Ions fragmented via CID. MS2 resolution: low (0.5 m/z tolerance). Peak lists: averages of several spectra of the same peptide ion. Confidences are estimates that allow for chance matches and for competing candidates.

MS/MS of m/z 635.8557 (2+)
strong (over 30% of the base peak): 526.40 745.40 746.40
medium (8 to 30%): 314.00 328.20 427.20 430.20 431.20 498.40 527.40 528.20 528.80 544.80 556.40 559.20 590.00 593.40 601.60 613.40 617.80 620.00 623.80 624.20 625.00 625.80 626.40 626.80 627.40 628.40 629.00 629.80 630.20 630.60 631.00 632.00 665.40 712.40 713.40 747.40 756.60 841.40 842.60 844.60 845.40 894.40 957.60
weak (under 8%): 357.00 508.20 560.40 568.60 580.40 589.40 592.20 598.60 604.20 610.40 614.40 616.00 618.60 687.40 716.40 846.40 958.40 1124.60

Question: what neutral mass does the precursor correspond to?
M = (m/z − 1.00728) × 2 = 1269.697 Da.

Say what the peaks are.
y6 (745.40), b5 (526.40), y6+i (746.40), y4 (430.20), y7 (844.60), b7 (841.40), y5 (559.20), b4 (427.20), b6 (712.40), y7+i (845.40), b5+i (527.40), y9^2 (528.80), b3 (314.00), y8 (957.60), b7+i (842.60), b6+i (713.40), b10 (1124.60), y8+i (958.40), b5-18 (508.20)

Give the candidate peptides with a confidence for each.
  VDVLVWEPVSK (confidence 99%)

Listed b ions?
b3, b4, b5, b6, b7 and b10.

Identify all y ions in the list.
y4, y5, y6, y7, y8 and y9.

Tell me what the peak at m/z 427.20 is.
The signal at m/z 427.20 is annotated b4: the first 4 residues (VDVL), charge 1+.